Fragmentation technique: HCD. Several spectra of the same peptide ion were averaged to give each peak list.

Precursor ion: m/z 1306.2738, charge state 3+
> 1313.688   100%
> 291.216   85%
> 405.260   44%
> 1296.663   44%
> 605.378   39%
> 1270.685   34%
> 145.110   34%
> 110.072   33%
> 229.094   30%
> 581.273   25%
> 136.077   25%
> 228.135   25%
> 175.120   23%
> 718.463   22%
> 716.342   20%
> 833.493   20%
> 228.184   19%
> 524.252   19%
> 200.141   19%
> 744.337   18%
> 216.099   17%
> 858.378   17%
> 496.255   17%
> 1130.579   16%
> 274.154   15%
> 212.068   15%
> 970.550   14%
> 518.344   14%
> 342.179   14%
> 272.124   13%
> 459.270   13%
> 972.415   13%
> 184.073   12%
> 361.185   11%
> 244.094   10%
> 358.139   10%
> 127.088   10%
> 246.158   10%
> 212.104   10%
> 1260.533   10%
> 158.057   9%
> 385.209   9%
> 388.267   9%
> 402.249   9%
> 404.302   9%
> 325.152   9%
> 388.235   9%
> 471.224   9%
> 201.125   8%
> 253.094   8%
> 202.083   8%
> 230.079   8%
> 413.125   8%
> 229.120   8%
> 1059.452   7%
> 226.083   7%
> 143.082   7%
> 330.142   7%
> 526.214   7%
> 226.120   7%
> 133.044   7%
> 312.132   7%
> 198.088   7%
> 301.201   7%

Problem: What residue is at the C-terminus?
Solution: Lysine (K).

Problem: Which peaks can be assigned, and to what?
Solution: 291.216 y1+ | 405.260 y2+ | 605.378 y4+ | 145.110 cleaved tag | 110.072 immonium H | 229.094 int(NN) | 581.273 b4+ | 136.077 immonium Y | 228.135 int(IN) | 718.463 y5+ | 716.342 a5+ | 833.493 y6+ | 524.252 b3+ | 200.141 int(IN-CO) | 744.337 b5+ | 216.099 int(NT) | 858.378 b6+ | 496.255 a3+ | 1130.579 y8+ | 274.154 b1+ | 970.550 y7+ | 518.344 y3+ | 342.179 int(NNI) | 972.415 b7+ | 184.073 int(NS-H2O) | 361.185 b2+ | 244.094 int(EN) | 358.139 int(ENN) | 246.158 a1+ | 1260.533 b10+ | 388.235 y2-NH3+ | 471.224 int(NIEN) | 201.125 int(IS) | 253.094 int(HD) | 202.083 int(NS) | 413.125 int(C[Carbamidomethyl]HD) | 229.120 int(DI) | 1059.452 b8+ | 226.083 int(EN-H2O) | 330.142 int(NTN) | 526.214 int(IC[Carbamidomethyl]HD) | 133.044 immonium C(cam) | 312.132 int(NTN-H2O) | 198.088 int(NT-H2O)

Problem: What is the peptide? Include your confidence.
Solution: [iTRAQ4plex]-ESYGYNNSSNC[Carbamidomethyl]INTNNINIENNIC[Carbamidomethyl]HDISINK[iTRAQ4plex] (0.99)

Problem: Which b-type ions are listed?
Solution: b1, b2, b3, b4, b5, b6, b7, b8 and b10.

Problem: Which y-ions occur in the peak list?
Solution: y1, y2, y3, y4, y5, y6, y7 and y8.